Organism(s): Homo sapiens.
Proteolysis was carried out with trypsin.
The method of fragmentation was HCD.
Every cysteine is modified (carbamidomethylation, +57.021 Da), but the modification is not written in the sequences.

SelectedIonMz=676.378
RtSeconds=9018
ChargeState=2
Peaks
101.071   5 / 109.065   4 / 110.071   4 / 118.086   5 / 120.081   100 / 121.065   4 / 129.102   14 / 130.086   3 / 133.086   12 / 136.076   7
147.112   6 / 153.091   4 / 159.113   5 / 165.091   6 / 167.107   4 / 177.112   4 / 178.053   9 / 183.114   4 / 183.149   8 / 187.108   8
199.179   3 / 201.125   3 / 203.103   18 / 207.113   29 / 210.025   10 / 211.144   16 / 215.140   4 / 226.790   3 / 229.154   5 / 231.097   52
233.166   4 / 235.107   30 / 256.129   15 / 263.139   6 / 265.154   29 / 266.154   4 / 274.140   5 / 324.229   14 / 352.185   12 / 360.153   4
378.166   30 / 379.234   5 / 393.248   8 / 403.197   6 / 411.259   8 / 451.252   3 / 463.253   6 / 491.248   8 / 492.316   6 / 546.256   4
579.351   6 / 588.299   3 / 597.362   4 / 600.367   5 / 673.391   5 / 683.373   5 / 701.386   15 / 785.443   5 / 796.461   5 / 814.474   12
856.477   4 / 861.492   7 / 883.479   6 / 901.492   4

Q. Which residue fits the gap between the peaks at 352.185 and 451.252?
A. Observed 99.067, residue mass 99.068, matched to valine (V).

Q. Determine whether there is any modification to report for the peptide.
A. Nope.

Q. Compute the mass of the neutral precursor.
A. The expression (m/z − 1.00728) × 2 evaluates to 1350.741 Da.

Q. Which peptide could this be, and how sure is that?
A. TEFLPLLSVSFV (99%)

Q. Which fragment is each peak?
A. [(118.09, "y(1)"), (265.15, "y(2)"), (352.19, "y(3)"), (451.25, "y(4)"), (231.10, "b(2)"), (378.17, "b(3)"), (491.25, "b(4)"), (588.30, "b(5)"), (701.39, "b(6)"), (814.47, "b(7)"), (901.49, "b(8)"), (360.15, "b(3)-H2O"), (683.37, "b(6)-H2O"), (796.46, "b(7)-H2O"), (883.48, "b(8)-H2O"), (203.10, "a(2)"), (463.25, "a(4)"), (673.39, "a(6)"), (159.11, "internal-SV-CO"), (183.11, "internal-LS-H2O"), (183.15, "internal-LP-CO"), (187.11, "internal-SV"), (201.13, "internal-LS"), (207.11, "internal-SF-CO"), (211.14, "internal-LP"), (235.11, "internal-SF"), (256.13, "internal-SVS-H2O"), (274.14, "internal-SVS"), (324.23, "internal-LPL"), (411.26, "internal-PLLS"), (597.36, "internal-PLLSVS"), (120.08, "imm. F")]

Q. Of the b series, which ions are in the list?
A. b2, b3, b4, b5, b6, b7 and b8.